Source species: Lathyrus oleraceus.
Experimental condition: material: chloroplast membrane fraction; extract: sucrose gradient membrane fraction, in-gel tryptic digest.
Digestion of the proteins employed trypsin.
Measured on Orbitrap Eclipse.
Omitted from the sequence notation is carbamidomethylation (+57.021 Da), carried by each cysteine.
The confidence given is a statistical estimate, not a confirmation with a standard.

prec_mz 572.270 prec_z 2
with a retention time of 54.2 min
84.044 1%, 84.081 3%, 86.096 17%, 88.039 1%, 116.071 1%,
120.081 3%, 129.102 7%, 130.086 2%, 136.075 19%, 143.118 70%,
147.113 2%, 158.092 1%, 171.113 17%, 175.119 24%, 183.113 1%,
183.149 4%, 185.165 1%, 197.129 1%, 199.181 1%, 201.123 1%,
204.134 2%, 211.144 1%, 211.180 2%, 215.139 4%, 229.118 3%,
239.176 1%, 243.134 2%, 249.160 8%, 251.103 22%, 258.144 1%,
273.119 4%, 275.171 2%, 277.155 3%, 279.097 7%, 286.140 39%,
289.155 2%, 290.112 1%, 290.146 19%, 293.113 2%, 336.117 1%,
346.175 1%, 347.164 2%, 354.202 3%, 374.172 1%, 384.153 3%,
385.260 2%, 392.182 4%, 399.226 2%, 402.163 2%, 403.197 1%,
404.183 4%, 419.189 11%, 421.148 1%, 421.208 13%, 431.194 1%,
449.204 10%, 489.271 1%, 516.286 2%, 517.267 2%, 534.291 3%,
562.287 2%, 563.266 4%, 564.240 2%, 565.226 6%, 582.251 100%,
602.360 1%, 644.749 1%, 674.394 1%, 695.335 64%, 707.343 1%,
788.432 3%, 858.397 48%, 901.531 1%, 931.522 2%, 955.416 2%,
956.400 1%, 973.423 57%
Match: GLDYIYEDR [confident, 99%]
PTMs: none
Chemical formula: C51H74N12O18
Calculated monoisotopic mass: 1142.5244 Da
Explained intensity: 88%
Bond coverage: 7 of 8
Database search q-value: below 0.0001
Fragment assignments:
m/z 84.044: Imm-E-H2O
m/z 86.096: Imm-L/I
m/z 88.039: Imm-D
m/z 136.075: Imm-Y
m/z 143.118: a2+
m/z 158.092: y1-NH3+
m/z 171.113: b2+
m/z 175.119: y1+
m/z 201.123: int(LD-CO)
m/z 229.118: int(LD)
m/z 249.160: int(YI-CO)
m/z 251.103: int(DY-CO)
m/z 258.144: a3+
m/z 273.119: y2-NH3+
m/z 277.155: int(YI)
m/z 279.097: int(DY)
m/z 286.140: b3+
m/z 290.146: y2+
m/z 293.113: int(YE)
m/z 392.182: int(LDY)
m/z 402.163: y3-NH3+
m/z 419.189: y3+
m/z 421.208: a4+
m/z 431.194: b4-H2O+
m/z 449.204: b4+
m/z 534.291: a5+
m/z 562.287: b5+
m/z 563.266: precursor-H2O++
m/z 564.240: y4-H2O+
m/z 565.226: y4-NH3+
m/z 582.251: y4+
m/z 695.335: y5+
m/z 707.343: b6-H2O+
m/z 858.397: y6+
m/z 955.416: y7-H2O+
m/z 956.400: y7-NH3+
m/z 973.423: y7+